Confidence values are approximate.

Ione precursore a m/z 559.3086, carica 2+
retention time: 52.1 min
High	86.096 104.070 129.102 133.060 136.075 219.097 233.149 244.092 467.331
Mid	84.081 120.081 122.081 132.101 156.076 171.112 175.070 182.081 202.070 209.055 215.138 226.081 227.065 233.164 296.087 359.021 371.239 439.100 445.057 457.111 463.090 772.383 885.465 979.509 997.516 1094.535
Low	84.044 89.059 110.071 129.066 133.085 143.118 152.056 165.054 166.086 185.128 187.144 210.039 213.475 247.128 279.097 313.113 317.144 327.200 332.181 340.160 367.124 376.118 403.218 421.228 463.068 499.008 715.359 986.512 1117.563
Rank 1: VAKSVDDGITL
Confidence: 0.99
Modified residues: none; Molecular formula: C48H84N12O18; Calculated mass: 1116.6027 Da; Precursor error: -0.0 ppm; Explained intensity: 28%; Bond coverage: 5 of 10; Source protein: Sacsin (SACS, Q9NZJ4); Taxon: Homo sapiens; Stretches of unproven order: V1-A2, K3-D7
Assigned peaks:
- K-NH3 immonium, 84.081
- L/I immonium, 86.096
- y1, 132.101
- a2, 143.118
- b2, 171.112
- y2-H2O, 215.138
- y2, 233.149
- b7, 715.359
- b8, 772.383
- b9, 885.465
- b10, 986.512

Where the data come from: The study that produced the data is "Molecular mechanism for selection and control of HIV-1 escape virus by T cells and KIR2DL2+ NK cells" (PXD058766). Species in the dataset: Homo sapiens and Human immunodeficiency virus 1. HLA class I-peptide complexes immunoprecipitated with W6/32 from infected cells, acid-eluted, RP-HPLC pre-fractionated into odd/even pools; nanoLC C18 60 min gradient, Q Exactive HF-X DDA, HCD. Recorded for this sample: strain: CD4.221-C*12:02; material: B lymphoblastoid cells; treatment: HIV-1 NL4-3 infection; genotype: virus wild type; time: 3 days post infection; extract: HLA class I peptides (W6/32 immunoprecipitation); fraction: even fraction pool. Was there a digestion step? No, the peptides were measured without protease treatment.